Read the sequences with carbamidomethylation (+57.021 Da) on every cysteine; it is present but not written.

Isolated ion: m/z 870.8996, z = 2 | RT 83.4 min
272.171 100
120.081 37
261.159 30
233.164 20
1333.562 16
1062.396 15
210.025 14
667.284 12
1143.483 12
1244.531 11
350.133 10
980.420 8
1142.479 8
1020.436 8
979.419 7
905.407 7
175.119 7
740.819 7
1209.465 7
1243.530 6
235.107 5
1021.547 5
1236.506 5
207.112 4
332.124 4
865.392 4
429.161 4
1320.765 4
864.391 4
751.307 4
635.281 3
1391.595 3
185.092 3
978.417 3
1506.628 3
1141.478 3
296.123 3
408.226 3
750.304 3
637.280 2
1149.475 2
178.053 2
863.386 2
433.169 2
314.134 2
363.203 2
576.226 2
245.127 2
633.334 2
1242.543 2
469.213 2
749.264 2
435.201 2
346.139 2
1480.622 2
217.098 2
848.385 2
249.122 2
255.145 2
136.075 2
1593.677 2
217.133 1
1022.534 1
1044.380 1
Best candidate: FLFPSEN(deam)GGQEFDPR, secure
Monoisotopic mass: 1739.7791 Da | Mass error: +3.2 ppm | Bond coverage: 9 of 14 | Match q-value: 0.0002 | Neutral mass: 1739.785 Da
Peaks accounted for: 120.08 imm F | 175.12 y1 | 185.09 int PS | 217.13 int FP-CO | 233.16 a2 | 245.13 int FP | 255.15 y2-NH3 | 261.16 b2 | 272.17 y2 | 296.12 int PSE-H2O | 314.13 int PSE | 408.23 b3 | 429.16 int PSEN(deam) | 667.28 y12++ | 740.82 y13++ | 848.39 y7 | 905.41 y8 | 1020.44 y9 | 1149.48 y10 | 1236.51 y11 | 1333.56 y12 | 1480.62 y13

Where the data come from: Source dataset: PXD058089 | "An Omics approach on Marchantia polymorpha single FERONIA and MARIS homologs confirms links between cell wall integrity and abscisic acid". Species: Marchantia polymorpha. Sample details: run type: fraction series; material: thallus with rhizoids; pooled conditions: Tak-1, Tak-2, Mpfer-1, Mpmri-1; extract: strong cation exchange fractionation; fraction: SCX fraction 6. For digestion, trypsin was used. For these measurements the instrument was Q Exactive Plus and fragmentation was done by HCD.